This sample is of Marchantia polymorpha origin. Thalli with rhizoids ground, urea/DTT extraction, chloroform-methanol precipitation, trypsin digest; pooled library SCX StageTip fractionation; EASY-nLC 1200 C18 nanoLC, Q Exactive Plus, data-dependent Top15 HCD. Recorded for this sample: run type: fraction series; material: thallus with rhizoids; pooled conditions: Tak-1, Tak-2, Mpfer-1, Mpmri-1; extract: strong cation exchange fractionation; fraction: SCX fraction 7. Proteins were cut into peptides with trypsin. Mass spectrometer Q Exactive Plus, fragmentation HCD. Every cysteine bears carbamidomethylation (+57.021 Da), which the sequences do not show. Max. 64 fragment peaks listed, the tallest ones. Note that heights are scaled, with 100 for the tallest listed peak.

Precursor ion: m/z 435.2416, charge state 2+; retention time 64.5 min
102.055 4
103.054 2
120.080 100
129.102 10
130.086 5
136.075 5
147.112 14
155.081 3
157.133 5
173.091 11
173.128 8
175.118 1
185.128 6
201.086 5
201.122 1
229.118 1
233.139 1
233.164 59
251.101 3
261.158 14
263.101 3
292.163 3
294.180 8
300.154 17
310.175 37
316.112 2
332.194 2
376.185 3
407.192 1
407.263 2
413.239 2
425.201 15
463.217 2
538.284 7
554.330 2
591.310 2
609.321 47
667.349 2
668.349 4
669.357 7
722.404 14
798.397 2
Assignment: FLAIDYK 99%
Modifications: none
Elemental formula: C43H64N8O11
Calculated monoisotopic mass: 868.4695 Da
Share of listed intensity explained: 84%
Bonds covered: 6 of 6
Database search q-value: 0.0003
Order taken from the database: none
Fragment ions:
ion	m/z
Imm-F	120.08
a2	233.16
y5	609.32
y2	310.18
internal-AID	300.15
y3	425.20
b2	261.16
y1	147.11
y6	722.40
y1-18	129.10
y4	538.28
internal-LA	185.13
internal-LA-28	157.13
y1-17	130.09
Imm-Y	136.08
y2-18	292.16
internal-LAID	413.24
internal-AIDY	463.22
b3	332.19
y5-18	591.31
internal-ID-28	201.12
y3-18	407.19
internal-ID	229.12